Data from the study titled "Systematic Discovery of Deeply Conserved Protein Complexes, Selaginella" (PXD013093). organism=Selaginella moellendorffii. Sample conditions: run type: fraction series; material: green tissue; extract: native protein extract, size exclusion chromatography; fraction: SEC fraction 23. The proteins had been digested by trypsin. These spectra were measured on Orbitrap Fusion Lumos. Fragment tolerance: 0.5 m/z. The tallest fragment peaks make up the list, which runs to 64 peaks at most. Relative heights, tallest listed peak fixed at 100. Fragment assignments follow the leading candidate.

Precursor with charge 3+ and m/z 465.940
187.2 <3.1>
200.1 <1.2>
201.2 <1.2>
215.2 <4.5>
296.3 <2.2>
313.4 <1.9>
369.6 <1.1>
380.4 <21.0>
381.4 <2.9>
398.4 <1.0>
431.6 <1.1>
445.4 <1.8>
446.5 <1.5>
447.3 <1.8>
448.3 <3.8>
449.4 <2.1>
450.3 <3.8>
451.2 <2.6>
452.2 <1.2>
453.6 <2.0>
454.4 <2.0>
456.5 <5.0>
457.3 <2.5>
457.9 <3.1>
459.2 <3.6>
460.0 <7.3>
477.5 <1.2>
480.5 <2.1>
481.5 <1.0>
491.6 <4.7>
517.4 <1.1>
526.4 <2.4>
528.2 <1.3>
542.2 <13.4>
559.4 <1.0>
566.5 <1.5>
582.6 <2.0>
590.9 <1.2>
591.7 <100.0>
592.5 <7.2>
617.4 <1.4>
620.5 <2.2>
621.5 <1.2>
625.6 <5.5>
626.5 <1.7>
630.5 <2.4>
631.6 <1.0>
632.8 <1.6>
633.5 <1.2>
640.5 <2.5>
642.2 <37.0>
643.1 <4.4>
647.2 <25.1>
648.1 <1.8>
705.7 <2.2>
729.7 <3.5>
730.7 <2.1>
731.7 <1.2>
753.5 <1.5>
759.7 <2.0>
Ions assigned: y(4) 526.4, y(9)^2 542.2, y(10)^2 +V 591.7, y(11)^2 +T 642.2, b(2) +LT 215.2, y(3)-NH3 380.4, b(3)-H2O 296.3, a(2) 187.2, y(3)-NH3 M+1 381.4
First choice: LTVTWGIVEHLK
Confidence: 0.99
PTMs: none | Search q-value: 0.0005